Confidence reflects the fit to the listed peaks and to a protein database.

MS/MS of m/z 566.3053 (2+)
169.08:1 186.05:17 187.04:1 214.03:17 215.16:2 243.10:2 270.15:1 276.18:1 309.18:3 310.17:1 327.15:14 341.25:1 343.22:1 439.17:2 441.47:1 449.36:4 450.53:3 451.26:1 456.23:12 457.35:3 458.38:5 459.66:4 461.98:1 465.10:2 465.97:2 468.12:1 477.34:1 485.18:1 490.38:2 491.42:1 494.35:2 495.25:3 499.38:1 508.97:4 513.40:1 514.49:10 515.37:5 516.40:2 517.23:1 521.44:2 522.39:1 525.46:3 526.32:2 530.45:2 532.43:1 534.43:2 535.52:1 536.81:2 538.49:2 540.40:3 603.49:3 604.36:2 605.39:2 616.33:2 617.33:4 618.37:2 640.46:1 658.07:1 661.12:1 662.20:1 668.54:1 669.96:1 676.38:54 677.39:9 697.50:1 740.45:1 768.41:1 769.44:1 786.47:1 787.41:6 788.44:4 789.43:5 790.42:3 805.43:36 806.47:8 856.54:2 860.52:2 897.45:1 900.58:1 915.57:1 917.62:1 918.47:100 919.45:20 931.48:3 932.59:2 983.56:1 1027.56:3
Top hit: NVLEPFGVEK
P(correct): 99%
Modified residues: none | Molecular formula: C52H82N12O16 | Mass error: -1.0 ppm | Backbone bonds with an ion: 3 of 9 | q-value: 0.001 | From protein: Pyruvate kinase (pyk, Q601E7) | Organism: Mesomycoplasma hyopneumoniae
Peak identities:
186.05: a2
214.03: b2
309.18: b3-H2O
327.15: b3
456.23: b4
457.35: b4 isotope
459.66: y8²⁺
676.38: y6
677.39: y6 isotope
787.41: y7-H2O
805.43: y7
806.47: y7 isotope
918.47: y8
919.45: y8 isotope

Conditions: The study covers Mesomycoplasma hyopneumoniae 232 and Mycoplasma feriruminatoris. The sample: strain: 232; material: cells; medium: Hayflick medium without glucose with 0.5% sodium pyruvate; time: 48 h growth. The protease here was trypsin. Acquired on LTQ Orbitrap Velos with CID. Fragments were measured at unit resolution, so match them within 0.5 m/z.